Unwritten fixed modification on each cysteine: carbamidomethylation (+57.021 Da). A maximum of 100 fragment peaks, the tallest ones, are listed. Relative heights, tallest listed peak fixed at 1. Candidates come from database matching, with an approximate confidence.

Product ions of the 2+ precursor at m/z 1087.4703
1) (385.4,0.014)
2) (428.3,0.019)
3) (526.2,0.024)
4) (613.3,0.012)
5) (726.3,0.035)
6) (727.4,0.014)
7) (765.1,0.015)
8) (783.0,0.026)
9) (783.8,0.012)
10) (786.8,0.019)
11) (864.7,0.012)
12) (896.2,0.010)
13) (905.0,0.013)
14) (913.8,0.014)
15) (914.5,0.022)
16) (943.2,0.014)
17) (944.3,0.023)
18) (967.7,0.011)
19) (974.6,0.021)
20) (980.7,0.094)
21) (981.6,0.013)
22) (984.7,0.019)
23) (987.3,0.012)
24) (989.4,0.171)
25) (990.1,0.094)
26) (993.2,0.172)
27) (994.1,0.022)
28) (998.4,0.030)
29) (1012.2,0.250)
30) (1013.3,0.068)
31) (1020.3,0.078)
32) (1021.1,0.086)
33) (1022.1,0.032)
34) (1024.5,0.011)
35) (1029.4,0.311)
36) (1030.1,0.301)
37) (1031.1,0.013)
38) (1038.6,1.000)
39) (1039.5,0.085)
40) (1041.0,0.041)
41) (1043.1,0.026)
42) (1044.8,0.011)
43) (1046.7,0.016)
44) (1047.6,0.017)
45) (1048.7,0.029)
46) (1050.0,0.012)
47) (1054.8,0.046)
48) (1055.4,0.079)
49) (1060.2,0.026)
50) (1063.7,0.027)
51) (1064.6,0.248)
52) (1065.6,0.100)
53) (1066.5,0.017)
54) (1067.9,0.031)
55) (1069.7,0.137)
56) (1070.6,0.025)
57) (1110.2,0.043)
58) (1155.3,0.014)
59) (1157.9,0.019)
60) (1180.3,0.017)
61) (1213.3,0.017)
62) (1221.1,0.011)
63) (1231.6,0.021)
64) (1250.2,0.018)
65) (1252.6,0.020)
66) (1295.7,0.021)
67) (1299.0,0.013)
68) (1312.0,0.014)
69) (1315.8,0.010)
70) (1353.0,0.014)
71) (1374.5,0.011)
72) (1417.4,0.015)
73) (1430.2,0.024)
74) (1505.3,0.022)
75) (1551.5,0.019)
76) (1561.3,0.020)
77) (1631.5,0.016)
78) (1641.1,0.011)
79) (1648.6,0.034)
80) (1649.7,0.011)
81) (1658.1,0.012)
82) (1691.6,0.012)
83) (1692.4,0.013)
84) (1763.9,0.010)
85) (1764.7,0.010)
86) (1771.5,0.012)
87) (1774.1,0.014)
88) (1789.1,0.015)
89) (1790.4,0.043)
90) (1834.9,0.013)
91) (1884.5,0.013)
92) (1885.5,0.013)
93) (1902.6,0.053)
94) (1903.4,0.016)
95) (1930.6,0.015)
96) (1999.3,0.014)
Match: RS[+79.9663]SDSGLCS[+79.9663]PPGSPLMLPR (low); or RSS[+79.9663]DSGLCS[+79.9663]PPGSPLMLPR (low)
The doubt is over which residue is modified.
Measured neutral mass: 2172.926 Da
Peak annotations for the first candidate:
y6	726.3
y10	1064.6
y11	1231.6
y15	1648.6
b4	526.2
b9	1110.2
b17	1902.6
b9-H3PO4	1012.2
b13-H2O	1430.2
b16-H3PO4	1691.6
precursor-H3PO4 2+	1038.6
y6 iso1	727.4
b9-H3PO4 iso1	1013.3
y10 iso1	1065.6
y15 iso1	1649.7
b16-H3PO4 iso1	1692.4
b17 iso1	1903.4

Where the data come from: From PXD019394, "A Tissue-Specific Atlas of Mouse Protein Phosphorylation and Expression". Sample: Mus musculus. Conditions of this sample: run type: fraction series; material: testis; extract: phosphopeptides, SCX-IMAC enrichment; fraction: 5. Proteins were subjected to digestion with trypsin. Spectra from LTQ Orbitrap, fragmentation method CID. The fragment scans are low resolution (about ±0.5 m/z).